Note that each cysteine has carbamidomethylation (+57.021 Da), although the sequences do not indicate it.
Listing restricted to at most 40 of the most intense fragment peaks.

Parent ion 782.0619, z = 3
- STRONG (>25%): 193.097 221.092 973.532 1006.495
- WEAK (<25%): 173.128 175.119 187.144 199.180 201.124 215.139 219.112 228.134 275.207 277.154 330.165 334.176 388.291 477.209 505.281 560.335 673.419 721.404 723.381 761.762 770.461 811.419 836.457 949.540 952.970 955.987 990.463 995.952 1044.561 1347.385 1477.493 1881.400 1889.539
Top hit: GYLTDLQSSTSFANADIGDIKK
Match confidence: good, 90%
PTMs: none | Monoisotopic mass: 2343.1594 Da | Mass error: +1.9 ppm | Protein match: Pre-mRNA-processing factor 6 (TRIADDRAFT_51004, B3SA80) | Precursor neutral mass: 2343.164 Da | Order not fixed by the main ion series: G1-Y2, T4-F12, N14-D16, G18-D19
Fragment ions:
m/z 187.144: int(LT-CO)
m/z 193.097: a2
m/z 215.139: int(LT)
m/z 219.112: int(FA)
m/z 221.092: b2
m/z 275.207: y2
m/z 277.154: int(YL)
m/z 330.165: int(LTD)
m/z 334.176: b3
m/z 388.291: y3
m/z 560.335: y5
m/z 673.419: y6
m/z 973.532: y9
m/z 1044.561: y10

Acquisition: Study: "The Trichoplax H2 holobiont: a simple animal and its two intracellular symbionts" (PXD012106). Sampled organism(s): Trichoplax sp. H2. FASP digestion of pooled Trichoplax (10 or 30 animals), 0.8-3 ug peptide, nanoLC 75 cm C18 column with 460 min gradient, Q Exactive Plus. Sample conditions: material: whole animals. Protein cleavage by trypsin. Fragmentation type: HCD.